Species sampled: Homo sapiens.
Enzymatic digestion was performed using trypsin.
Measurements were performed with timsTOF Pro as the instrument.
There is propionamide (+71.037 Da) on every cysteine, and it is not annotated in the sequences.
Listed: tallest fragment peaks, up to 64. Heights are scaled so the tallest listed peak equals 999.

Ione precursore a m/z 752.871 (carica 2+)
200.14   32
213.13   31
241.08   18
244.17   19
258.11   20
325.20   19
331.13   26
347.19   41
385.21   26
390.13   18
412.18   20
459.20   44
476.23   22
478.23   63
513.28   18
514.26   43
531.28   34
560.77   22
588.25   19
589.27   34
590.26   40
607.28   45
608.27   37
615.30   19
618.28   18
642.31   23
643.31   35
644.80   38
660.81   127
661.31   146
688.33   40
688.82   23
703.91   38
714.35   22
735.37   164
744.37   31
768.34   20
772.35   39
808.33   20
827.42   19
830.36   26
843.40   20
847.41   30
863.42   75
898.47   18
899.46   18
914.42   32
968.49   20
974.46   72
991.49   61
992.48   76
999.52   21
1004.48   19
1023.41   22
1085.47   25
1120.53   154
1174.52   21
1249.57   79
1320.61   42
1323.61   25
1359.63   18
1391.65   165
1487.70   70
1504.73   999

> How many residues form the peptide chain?
13 residues in total.

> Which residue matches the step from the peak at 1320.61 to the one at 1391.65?
Peak-to-peak difference 71.04; matches alanine (A), residue mass 71.04.

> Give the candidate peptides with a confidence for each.
LAAEEQQKEMEAK
How sure: 0.99
Other candidates: none close

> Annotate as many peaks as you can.
y3 = 347.19, y4 = 478.23, y5 = 607.28, y6 = 735.37, y7 = 863.42, y8 = 991.49, y9 = 1120.53, y9(2+) = 560.77, y10 = 1249.57, y11 = 1320.61, y11(2+) = 660.81, y12 = 1391.65, b4 = 385.21, b5 = 514.26, b6 = 642.31, b8 = 898.47, y5-H2O = 589.27, y8-NH3 = 974.46, prec = 1504.73, y11(2+) M+1 = 661.31

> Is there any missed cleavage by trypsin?
Cleavage was missed after K8, for a total of 1.

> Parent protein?
Dual specificity calcium/calmodulin-dependent 3',5'-cyclic nucleotide phosphodiesterase 1C (PDE1C, Q14123), residues 541 to 553.

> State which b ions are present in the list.
b4, b5, b6 and b8.